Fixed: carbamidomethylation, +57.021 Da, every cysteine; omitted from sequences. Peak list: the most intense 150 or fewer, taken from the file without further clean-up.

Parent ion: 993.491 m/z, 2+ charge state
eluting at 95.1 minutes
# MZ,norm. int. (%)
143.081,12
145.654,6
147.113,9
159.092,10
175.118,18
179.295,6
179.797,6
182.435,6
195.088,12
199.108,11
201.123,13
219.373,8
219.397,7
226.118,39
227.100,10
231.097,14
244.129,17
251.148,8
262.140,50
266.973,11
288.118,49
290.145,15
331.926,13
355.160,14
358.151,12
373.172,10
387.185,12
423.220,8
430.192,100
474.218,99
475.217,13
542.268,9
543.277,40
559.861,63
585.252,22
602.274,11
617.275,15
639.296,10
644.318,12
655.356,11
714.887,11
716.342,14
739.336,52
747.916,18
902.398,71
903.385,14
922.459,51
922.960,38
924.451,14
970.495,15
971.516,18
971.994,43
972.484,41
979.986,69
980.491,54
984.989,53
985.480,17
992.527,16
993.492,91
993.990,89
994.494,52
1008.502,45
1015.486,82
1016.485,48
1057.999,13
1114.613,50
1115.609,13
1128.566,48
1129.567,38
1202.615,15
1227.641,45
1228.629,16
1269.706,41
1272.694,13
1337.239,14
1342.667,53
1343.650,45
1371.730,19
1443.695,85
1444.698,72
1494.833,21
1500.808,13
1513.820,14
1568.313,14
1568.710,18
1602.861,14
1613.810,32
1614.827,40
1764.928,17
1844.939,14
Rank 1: (+43.01)-VTEGLTDVILYHQPDDK
Confidence in the match: secure
Formula: C87H136N22O31 | Calculated mass: 1984.9742 Da | Intensity explained: 61% | Backbone bonds with an ion: 15 of 16 | Observed mass: 1984.967 Da
Fragment assignments: {"430.192": "b4", "474.218": "y4", "993.492": "precursor(2+)", "993.990": "precursor(2+)+i", "1443.695": "y12", "1015.486": "y8", "1444.698": "y12+i", "902.398": "y7", "984.989": "precursor-17(2+)", "1342.667": "y11", "739.336": "y6", "994.494": "precursor(2+)+2i", "922.459": "y16(2+)", "262.140": "y2", "288.118": "internal TEG", "1128.566": "y9", "1016.485": "y8+i", "1227.641": "y10", "543.277": "b5", "1614.827": "y14+i", "226.118": "b2-18", "922.960": "y16(2+)+i", "1129.567": "y9+i", "1613.810": "y14", "585.252": "y5-17", "971.516": "b9", "244.129": "b2", "355.160": "b3-18", "231.097": "internal TE", "475.217": "y4+i", "644.318": "b6", "387.185": "internal GLTD", "143.081": "b1", "602.274": "y5", "373.172": "b3", "542.268": "internal LYHQ", "147.113": "y1"}

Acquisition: Sample organism: Homo sapiens. The sample: strain: NB4; material: cells; medium: RPMI-1640; method: label-free nanoLC-MS/MS, Q Exactive, Top10 HCD. Proteolysis was carried out with trypsin. Dissociation method: HCD.